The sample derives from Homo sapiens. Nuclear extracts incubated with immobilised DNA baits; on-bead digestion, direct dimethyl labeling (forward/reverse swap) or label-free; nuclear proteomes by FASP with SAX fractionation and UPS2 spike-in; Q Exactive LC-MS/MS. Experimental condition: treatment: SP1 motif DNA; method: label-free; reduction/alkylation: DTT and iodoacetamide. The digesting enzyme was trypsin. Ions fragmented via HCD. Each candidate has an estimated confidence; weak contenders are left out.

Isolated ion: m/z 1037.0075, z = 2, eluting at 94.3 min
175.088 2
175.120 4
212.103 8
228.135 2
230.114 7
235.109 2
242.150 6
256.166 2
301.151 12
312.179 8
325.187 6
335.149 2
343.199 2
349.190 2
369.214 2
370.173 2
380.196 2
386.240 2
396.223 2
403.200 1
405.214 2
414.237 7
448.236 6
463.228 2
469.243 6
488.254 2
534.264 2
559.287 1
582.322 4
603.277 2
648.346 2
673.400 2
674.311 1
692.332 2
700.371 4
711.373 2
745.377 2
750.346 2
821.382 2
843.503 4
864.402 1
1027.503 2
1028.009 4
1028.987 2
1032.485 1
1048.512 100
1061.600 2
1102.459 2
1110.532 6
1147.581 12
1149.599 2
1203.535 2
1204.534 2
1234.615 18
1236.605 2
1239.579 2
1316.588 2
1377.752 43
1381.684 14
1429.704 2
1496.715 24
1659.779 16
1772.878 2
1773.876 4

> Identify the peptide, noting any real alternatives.
ASAALYDFSVPSSETVIC[Carbamidomethyl]R
P(correct): 99%

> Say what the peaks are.
mz,ion
175.120,y1
335.149,y2
448.236,y3
648.346,y5
1048.512,y9
1147.581,y10
1234.615,y11
1381.684,y12
1496.715,y13
1659.779,y14
1772.878,y15
230.114,b3
301.151,b4
414.237,b5
692.332,b7
212.103,b3-18
396.223,b5-18
559.287,b6-18
674.311,b7-18
821.382,b8-18
386.240,a5
1028.009,parent-18(2+)
235.109,int FS
256.166,int AAL
343.199,int SAAL